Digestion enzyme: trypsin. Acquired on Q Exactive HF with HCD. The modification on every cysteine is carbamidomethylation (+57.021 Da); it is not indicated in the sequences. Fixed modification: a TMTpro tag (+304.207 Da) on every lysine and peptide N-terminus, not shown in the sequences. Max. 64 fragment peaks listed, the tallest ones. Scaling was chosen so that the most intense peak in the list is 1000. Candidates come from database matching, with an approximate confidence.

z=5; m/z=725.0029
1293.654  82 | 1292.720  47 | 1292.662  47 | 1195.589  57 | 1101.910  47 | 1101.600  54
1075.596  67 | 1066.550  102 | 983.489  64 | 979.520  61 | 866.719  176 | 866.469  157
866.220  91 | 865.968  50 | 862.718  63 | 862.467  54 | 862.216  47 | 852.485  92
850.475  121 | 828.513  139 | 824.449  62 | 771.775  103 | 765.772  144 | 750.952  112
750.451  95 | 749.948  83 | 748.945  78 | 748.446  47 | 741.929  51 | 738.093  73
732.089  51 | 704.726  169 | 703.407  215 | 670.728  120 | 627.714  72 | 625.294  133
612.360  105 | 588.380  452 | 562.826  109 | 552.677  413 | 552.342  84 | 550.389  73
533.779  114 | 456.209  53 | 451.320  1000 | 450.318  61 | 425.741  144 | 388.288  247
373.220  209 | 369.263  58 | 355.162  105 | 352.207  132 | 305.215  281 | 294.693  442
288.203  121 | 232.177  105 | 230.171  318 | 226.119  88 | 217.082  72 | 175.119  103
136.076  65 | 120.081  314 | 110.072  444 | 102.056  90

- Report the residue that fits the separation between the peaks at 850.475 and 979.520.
  Gap: 129.045 | Match: glutamate (E) | Residue mass: 129.043

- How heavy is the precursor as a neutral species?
  3619.978 Da, i.e. (m/z − 1.00728) × 5.

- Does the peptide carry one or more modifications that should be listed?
  Negative.

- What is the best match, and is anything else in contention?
  KEEEVKPQETTTLESEFDHK - 99%

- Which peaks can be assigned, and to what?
  102.056 imm(E) | 110.072 imm(H) | 120.081 imm(F) | 217.082 internal ES | 226.119 internal PQ | 294.693 y2^2 | 305.215 intact tag | 352.207 y3^2 | 355.162 internal PQE | 369.263 b1^2 | 425.741 y4^2 | 451.320 y1 | 456.209 internal PQET | 533.779 y6^2 | 552.677 b6^3 | 562.826 b4^2 | 588.380 y2 | 612.360 b5^2 | 627.714 b8^3 | 670.728 b9^3 | 703.407 y3 | 738.093 b11^3 | 771.775 b12^3 | 828.513 b6^2 | 850.475 y4 | 852.485 b14^3 | 979.520 y5 | 983.489 y14^2 | 1066.550 y6 | 1195.589 y7

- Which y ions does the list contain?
  y1, y2, y3, y4, y5, y6, y7 and y14.